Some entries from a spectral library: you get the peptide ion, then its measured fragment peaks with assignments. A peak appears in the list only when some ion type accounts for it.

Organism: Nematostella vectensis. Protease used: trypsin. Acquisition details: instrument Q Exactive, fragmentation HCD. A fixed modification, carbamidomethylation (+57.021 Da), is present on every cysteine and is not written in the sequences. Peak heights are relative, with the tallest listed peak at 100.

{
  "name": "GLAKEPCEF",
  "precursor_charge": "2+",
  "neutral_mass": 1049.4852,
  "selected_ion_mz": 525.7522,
  "MZ": [84.045, 84.082, 86.097, 102.056, 120.081, 133.044, 143.118, 157.134, 166.087, 171.113, 185.129, 200.140, 242.151, 258.092, 277.118, 369.124, 387.134, 481.277, 499.289, 552.216, 739.342, 756.368, 863.364, 880.382, 885.410],
  "abundance": [6, 8, 100, 11, 41, 2, 47, 24, 21, 16, 10, 3, 2, 8, 11, 2, 5, 2, 6, 10, 8, 5, 6, 9, 2],
  "ion": ["immonium E-H2O", "immonium K-NH3", "immonium L/I", "immonium E", "immonium F", "immonium C(cam)", "a2", "int(LA-CO)", "y1", "b2", "int(LA)", "int(AK)", "b3", "int(PC)", "y2-H2O", "int(EPC-H2O)", "int(EPC)", "b5-H2O", "b5", "y4", "b7-NH3", "b7", "y7-NH3", "y7", "b8"]
}
Confidence in the match: fairly high

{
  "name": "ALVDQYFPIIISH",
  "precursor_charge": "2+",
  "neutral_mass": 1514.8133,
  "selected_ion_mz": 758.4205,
  "MZ": [110.072, 120.081, 136.076, 156.077, 157.134, 173.129, 183.149, 185.129, 185.165, 187.108, 199.181, 201.123, 211.145, 213.160, 215.104, 216.098, 225.100, 227.176, 243.110, 244.093, 245.130, 284.198, 296.199, 314.209, 324.229, 343.163, 356.193, 399.224, 407.156, 437.313, 469.279, 471.298, 524.349, 679.416, 690.346, 826.484, 989.552, 1100.569, 1232.634],
  "abundance": [16, 36, 17, 29, 61, 5, 10, 100, 8, 6, 7, 8, 14, 6, 10, 11, 9, 6, 37, 32, 5, 14, 10, 8, 24, 17, 24, 13, 13, 11, 18, 6, 9, 61, 6, 40, 25, 9, 19],
  "ion": ["immonium H", "immonium F", "immonium Y", "y1", "a2", "int(IS-CO)", "int(PI-CO)", "b2", "int(LV-CO)", "int(VD-CO)", "int(II-CO)", "int(IS)", "int(PI)", "int(LV)", "int(VD)", "int(DQ-CO)", "y2-H2O", "int(II)", "y2", "int(DQ)", "int(FP)", "b3", "int(IIS-H2O)", "int(IIS)", "int(PII)", "int(VDQ)", "y3", "b4", "int(DQY)", "int(PIII)", "y4", "int(FPII)", "int(PIIIS)", "y6", "b6", "y7", "y8", "y9-NH3", "y10"]
}
Confidence in the match: high

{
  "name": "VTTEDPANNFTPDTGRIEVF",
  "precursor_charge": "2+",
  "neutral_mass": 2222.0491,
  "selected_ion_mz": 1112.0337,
  "MZ": [166.087, 169.097, 173.129, 183.113, 185.093, 201.124, 203.103, 231.097, 283.141, 284.161, 346.127, 397.183, 398.167, 413.204, 447.174, 544.254, 546.241, 645.305, 714.330, 720.406, 821.453, 828.376, 830.909, 831.414, 839.419, 896.919, 925.399, 979.967, 1033.535, 1134.588, 1281.661, 1395.696, 1509.735, 1677.832, 1792.868],
  "abundance": [3, 5, 5, 5, 3, 16, 6, 5, 11, 14, 20, 10, 4, 4, 6, 14, 21, 4, 5, 9, 24, 6, 3, 4, 15, 3, 3, 3, 100, 37, 19, 18, 14, 39, 9],
  "ion": ["y1", "int(PA)", "a2", "b2-H2O", "int(TT-H2O)", "b2", "int(TT)", "int(TE)", "int(PAN)", "b3-H2O", "int(TED)", "int(PANN)", "int(DPAN)", "b4-H2O", "int(TTED)", "int(PANNF)", "b5", "int(PANNFT)", "b7", "y6", "y7", "b8", "y15-NH3²⁺", "y15-NH3²⁺ isotope", "y15²⁺", "y16²⁺", "b9-NH3", "b18²⁺", "y9", "y10", "y11", "y12", "y13", "y15", "y16"]
}
Confidence in the match: high

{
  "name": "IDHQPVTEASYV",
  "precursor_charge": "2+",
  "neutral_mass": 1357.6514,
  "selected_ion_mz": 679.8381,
  "MZ": [101.072, 102.056, 110.072, 118.087, 136.076, 203.103, 213.088, 223.108, 231.097, 251.104, 266.125, 281.150, 302.136, 366.179, 368.182, 451.722, 476.225, 494.237, 498.256, 530.757, 690.360, 773.392, 902.438, 920.449, 991.493, 1060.510, 1078.520],
  "abundance": [3, 4, 5, 4, 100, 2, 3, 17, 8, 12, 5, 25, 4, 7, 2, 2, 2, 24, 2, 5, 11, 3, 1, 7, 6, 23, 12],
  "ion": ["immonium Q", "immonium E", "immonium H", "y1", "immonium Y", "int(TE-CO)", "int(TE-H2O)", "int(SY-CO)", "int(TE)", "int(SY)", "int(HQ)", "y2", "int(TEA)", "b3", "y3", "b8-H2O²⁺", "b4-H2O", "b4", "int(PVTEA)", "b10-H2O²⁺", "b6", "b7-H2O", "b8-H2O", "b8", "b9", "b10-H2O", "b10"]
}
Confidence in the match: high